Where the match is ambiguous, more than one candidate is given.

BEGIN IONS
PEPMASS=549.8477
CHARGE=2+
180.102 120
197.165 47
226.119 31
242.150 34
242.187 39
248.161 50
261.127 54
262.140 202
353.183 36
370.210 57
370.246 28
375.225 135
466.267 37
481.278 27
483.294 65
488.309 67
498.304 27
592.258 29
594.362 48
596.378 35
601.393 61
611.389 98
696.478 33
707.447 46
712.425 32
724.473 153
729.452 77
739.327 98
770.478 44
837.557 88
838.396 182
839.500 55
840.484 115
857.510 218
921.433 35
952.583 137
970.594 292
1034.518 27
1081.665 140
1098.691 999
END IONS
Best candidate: KLQQLILDK
Confidence in the match: 99%
Modifications: none
Chemical formula: C50H91N13O14
Mass error: +0.0 ppm
Intensity explained: 76%
Cleavages seen: 8 of 8
Protein: ARF guanine-nucleotide exchange factor 2 (GEA2, P39993)
Protein's organism: Saccharomyces cerevisiae
Peak assignments: 242.150 = int LQ; 242.187 = b2; 262.140 = y2; 370.210 = int LQQ; 370.246 = b3; 375.225 = y3; 481.278 = b4-NH3; 483.294 = int LQQL; 488.309 = y4; 498.304 = b4; 594.362 = b5-NH3; 601.393 = y5; 611.389 = b5; 696.478 = a6; 707.447 = b6-NH3; 712.425 = y6-NH3; 724.473 = b6; 729.452 = y6; 837.557 = b7; 839.500 = y7-H2O; 840.484 = y7-NH3; 857.510 = y7; 952.583 = b8; 970.594 = y8; 1098.691 = prec

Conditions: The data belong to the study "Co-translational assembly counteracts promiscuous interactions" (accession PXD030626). Source species: Saccharomyces cerevisiae. Strep-Tactin affinity pull-down eluates reduced (TCEP), alkylated (IAA), S-trap tryptic digestion, OASIS desalting; nano-LC C18 (50 cm) 90 min gradient, data-dependent HCD on Orbitrap Fusion Lumos. Recorded for this sample: material: affinity pull-down eluate. Cleavage enzyme: trypsin. Instrument for these spectra: Orbitrap Fusion Lumos. The peak lists were processed by MaxQuant, which moves fragments of known charge to their 1+ m/z.